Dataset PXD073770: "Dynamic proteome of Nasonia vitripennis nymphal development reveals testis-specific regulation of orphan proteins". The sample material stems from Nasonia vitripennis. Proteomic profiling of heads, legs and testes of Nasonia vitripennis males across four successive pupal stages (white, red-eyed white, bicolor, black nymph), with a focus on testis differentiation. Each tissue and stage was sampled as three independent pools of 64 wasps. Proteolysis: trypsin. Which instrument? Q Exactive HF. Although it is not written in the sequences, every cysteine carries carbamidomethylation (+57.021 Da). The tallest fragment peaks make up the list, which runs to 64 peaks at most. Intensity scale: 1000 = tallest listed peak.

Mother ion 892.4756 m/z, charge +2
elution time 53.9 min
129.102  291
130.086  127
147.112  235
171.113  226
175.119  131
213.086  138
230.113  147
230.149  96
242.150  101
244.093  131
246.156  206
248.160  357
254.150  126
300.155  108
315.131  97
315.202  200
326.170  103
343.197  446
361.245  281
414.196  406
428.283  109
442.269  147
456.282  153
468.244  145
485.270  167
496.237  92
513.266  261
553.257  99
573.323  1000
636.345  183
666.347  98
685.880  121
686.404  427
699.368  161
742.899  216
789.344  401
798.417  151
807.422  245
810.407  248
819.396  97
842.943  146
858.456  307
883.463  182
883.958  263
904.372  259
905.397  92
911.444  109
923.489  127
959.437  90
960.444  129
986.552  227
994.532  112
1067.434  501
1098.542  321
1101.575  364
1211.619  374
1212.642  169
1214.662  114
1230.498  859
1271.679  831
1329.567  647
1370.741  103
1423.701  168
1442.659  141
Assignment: VAENVGIDKGDIPDLTK
Match confidence: almost certain, 99%
Modifications: none; Chemical formula: C77H130N20O28; Precursor mass error: +0.2 ppm; Matched intensity: 62%; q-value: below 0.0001; Order not shown by the fragments: G10-D11, P13-D14
Annotation: 129.102 [y1-H2O], 130.086 [y1-NH3], 147.112 [y1], 171.113 [b2], 213.086 [int. PD], 230.149 [y2-H2O], 244.093 [int. EN], 248.160 [y2], 300.155 [b3], 315.131 [int. AEN], 326.170 [int. DIP], 361.245 [y3], 414.196 [b4], 485.270 [y9-NH3²⁺], 496.237 [b5-NH3], 513.266 [b5], 553.257 [b6-NH3], 573.323 [y5], 636.345 [y12²⁺], 666.347 [b7-NH3], 685.880 [y13²⁺], 686.404 [y6], 742.899 [y14²⁺], 798.417 [y15-H2O²⁺], 807.422 [y15²⁺], 810.407 [b16-H2O²⁺], 842.943 [y16²⁺], 858.456 [y8], 883.463 [parent-H2O²⁺], 883.958 [parent-NH3²⁺], 986.552 [y9], 1098.542 [b11], 1101.575 [y10], 1211.619 [b12], 1214.662 [y11], 1271.679 [y12], 1370.741 [y13], 1423.701 [b14]
Probable co-eluting peptide: LTGAIVYYDGQQDDAR (2+), giving 175.119 [y1], 246.156 [y2], 343.197 [b4], 456.282 [b5], 789.344 [y7], 904.372 [y8], 1067.434 [y9], 1230.498 [y10], 1329.567 [y11], 1442.659 [y12]